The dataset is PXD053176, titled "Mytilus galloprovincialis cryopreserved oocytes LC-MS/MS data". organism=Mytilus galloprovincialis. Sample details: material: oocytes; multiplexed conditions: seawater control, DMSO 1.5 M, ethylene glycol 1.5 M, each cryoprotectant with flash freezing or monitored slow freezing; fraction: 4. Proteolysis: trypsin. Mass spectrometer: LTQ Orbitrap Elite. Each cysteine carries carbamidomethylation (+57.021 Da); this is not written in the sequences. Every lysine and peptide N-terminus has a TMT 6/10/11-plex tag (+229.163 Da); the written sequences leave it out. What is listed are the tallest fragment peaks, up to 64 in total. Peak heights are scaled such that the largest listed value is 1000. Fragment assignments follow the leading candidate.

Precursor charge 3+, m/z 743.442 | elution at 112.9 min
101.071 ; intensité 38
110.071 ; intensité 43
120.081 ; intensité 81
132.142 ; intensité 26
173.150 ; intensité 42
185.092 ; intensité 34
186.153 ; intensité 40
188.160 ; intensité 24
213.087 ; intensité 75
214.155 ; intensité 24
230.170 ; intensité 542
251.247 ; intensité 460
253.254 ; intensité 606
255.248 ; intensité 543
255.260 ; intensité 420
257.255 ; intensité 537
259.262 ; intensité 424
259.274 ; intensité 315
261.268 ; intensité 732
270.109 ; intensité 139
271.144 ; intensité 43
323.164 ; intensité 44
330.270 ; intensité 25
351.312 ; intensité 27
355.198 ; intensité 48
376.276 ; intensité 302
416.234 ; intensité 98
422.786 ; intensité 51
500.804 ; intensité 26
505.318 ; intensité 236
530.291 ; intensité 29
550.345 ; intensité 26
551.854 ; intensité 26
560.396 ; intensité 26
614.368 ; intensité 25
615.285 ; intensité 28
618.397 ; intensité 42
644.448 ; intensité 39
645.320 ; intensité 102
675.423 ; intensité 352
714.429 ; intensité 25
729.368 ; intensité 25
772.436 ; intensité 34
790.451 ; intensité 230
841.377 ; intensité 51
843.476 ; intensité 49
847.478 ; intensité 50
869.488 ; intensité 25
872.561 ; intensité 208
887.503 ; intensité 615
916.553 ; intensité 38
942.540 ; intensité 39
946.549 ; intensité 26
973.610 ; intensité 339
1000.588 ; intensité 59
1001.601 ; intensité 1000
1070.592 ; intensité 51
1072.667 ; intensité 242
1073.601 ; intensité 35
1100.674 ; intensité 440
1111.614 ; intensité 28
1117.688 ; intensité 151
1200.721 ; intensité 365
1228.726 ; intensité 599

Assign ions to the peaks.
y1 (376.276), y2 (505.318), y3 (618.397), y4 (675.423), y5 (790.451), y6 (887.503), y7 (1000.588), b2 (644.448), b4 (872.561), b5 (1001.601), b6 (1100.674), b7 (1228.726), y5-18 (772.436), y6-18 (869.488), y8-17 (1111.614), a5 (973.610), int(PDG) (270.109), immonium Q (101.071), intact tag (230.170)

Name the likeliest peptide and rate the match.
GKVEEVQLPDGIEK, 99%